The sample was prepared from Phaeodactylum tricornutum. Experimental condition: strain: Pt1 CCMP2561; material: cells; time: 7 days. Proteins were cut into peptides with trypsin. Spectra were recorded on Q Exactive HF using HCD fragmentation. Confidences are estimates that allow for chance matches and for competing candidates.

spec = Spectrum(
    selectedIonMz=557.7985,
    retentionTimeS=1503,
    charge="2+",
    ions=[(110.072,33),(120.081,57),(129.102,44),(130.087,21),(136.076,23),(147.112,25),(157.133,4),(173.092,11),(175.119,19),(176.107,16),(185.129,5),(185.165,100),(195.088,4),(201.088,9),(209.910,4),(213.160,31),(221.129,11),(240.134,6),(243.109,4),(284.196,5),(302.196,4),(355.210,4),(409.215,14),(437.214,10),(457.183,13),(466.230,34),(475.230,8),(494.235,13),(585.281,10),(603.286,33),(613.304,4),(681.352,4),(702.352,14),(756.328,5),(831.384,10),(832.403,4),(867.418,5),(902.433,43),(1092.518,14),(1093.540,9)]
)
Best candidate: VIAEVHGFDK
Probability: 0.99
Error: +0.5 ppm; Explained intensity: 77%; Protein: Uncharacterized protein (PTTT1_LOCUS32758, A0A8J9SCQ9); Observed mass: 1113.582 Da
What each peak is: 110.072 immonium H, 120.081 immonium F, 129.102 y1-18, 130.087 y1-17, 147.112 y1, 157.133 int. IA-28, 173.092 int. AE-28, 185.129 int. IA, 185.165 a2, 195.088 int. HG, 201.088 int. AE, 213.160 b2, 284.196 b3, 409.215 y3, 437.214 int. AEVH, 457.183 int. HGFD, 466.230 y4, 585.281 y5-18, 603.286 y5, 702.352 y6, 831.384 y7, 902.433 y8